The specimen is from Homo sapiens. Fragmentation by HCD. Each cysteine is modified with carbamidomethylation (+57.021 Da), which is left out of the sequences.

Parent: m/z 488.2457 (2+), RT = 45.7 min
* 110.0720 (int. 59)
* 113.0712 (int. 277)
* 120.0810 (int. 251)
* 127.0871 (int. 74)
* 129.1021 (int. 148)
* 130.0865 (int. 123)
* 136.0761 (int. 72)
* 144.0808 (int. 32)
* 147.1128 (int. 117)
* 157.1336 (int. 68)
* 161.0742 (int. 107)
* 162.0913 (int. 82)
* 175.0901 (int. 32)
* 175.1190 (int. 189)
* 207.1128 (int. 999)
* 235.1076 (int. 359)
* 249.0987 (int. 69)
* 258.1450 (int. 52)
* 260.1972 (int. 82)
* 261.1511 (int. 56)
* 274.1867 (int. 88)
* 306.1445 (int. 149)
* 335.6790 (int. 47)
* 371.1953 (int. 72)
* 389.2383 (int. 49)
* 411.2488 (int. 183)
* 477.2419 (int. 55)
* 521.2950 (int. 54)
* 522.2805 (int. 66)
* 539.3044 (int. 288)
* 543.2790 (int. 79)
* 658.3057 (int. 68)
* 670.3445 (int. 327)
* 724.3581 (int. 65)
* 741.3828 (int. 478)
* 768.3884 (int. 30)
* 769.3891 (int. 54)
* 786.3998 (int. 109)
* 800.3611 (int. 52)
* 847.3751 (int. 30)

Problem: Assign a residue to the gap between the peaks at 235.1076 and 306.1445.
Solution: Peak-to-peak difference 71.0369; matches alanine (A), residue mass 71.0371.

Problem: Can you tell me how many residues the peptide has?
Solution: Peptide length = 8 residues.

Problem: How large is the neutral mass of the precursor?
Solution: That works out to 974.477 Da: (m/z − 1.00728) × 2.

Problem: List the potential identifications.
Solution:
1) SFAMQHVR: 0.99

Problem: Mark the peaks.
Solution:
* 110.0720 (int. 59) imm H
* 113.0712 (int. 277) unassigned
* 120.0810 (int. 251) imm F
* 127.0871 (int. 74) unassigned
* 129.1021 (int. 148) unassigned
* 130.0865 (int. 123) unassigned
* 136.0761 (int. 72) unassigned
* 144.0808 (int. 32) unassigned
* 147.1128 (int. 117) unassigned
* 157.1336 (int. 68) unassigned
* 161.0742 (int. 107) unassigned
* 162.0913 (int. 82) unassigned
* 175.0901 (int. 32) unassigned
* 175.1190 (int. 189) y1
* 207.1128 (int. 999) a2
* 235.1076 (int. 359) b2
* 249.0987 (int. 69) unassigned
* 258.1450 (int. 52) unassigned
* 260.1972 (int. 82) unassigned
* 261.1511 (int. 56) unassigned
* 274.1867 (int. 88) y2
* 306.1445 (int. 149) b3
* 335.6790 (int. 47) y5 2+
* 371.1953 (int. 72) y6 2+
* 389.2383 (int. 49) unassigned
* 411.2488 (int. 183) y3
* 477.2419 (int. 55) unassigned
* 521.2950 (int. 54) y4-H2O
* 522.2805 (int. 66) y4-NH3
* 539.3044 (int. 288) y4
* 543.2790 (int. 79) unassigned
* 658.3057 (int. 68) unassigned
* 670.3445 (int. 327) y5
* 724.3581 (int. 65) y6-NH3
* 741.3828 (int. 478) y6
* 768.3884 (int. 30) unassigned
* 769.3891 (int. 54) unassigned
* 786.3998 (int. 109) unassigned
* 800.3611 (int. 52) unassigned
* 847.3751 (int. 30) unassigned

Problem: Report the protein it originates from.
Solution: DnaJ homolog subfamily C member 10 (DNAJC10, Q8IXB1), residues 227 to 234.